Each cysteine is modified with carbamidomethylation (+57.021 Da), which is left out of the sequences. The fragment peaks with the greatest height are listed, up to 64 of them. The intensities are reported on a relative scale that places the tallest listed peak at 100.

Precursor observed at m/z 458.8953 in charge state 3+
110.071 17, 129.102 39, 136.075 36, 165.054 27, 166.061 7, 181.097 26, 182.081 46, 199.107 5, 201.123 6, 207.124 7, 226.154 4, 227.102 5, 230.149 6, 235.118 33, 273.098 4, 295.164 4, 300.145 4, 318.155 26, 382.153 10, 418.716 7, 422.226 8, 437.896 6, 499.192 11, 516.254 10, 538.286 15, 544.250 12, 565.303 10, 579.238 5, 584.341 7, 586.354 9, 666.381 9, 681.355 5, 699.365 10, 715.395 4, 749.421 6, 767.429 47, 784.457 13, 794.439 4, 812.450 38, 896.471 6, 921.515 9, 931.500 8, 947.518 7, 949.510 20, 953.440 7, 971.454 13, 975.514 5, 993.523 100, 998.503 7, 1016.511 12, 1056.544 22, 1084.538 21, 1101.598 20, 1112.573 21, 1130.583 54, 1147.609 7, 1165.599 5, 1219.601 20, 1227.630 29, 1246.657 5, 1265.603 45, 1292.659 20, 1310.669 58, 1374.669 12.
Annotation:
ion	m/z
y1 +Y	182.081
y2 +L	295.164
y4 +KD	538.286
y5 +K	666.381
y6 +T	767.429
y7 +E	896.471
y8 +P	993.523
y9 +H	1130.583
y10 +P	1227.630
b3 +M(ox)PH	382.153
y6-H2O	749.421
y8-H2O	975.514
y9-H2O	1112.573
b2-CH4SO	181.097
b3-CH4SO	318.155
b5-CH4SO	544.250
b9-CH4SO	1016.511
precursor	1374.669
internal PETKK	584.341
internal PETKKD	699.365
immonium H	110.071
immonium Y	136.075
What it could be:
#1 M(ox)PHPETKKDLY (near certain, 99%)
Mods: oxidation on M1
Formula: C61H95N15O19S
Calculated mass: 1373.6649 Da
Precursor error: -0.6 ppm
Bonds covered: 9 of 10
Measured neutral mass: 1373.664 Da
Order not shown by the fragments: K8-D9

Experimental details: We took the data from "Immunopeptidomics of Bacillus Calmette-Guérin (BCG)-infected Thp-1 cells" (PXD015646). Conditions of this sample: organism: Homo sapiens infected with Mycobacterium bovis BCG; strain: THP-1; material: macrophage-like cells (PMA-differentiated); treatment: infection with BCG-GFP; extract: HLA class I-bound peptides (W6/32 immunoprecipitation); fraction: pooled even HPLC fractions. Protease treatment was omitted before the peptides were measured. Mass spectrometer: Orbitrap Fusion Lumos.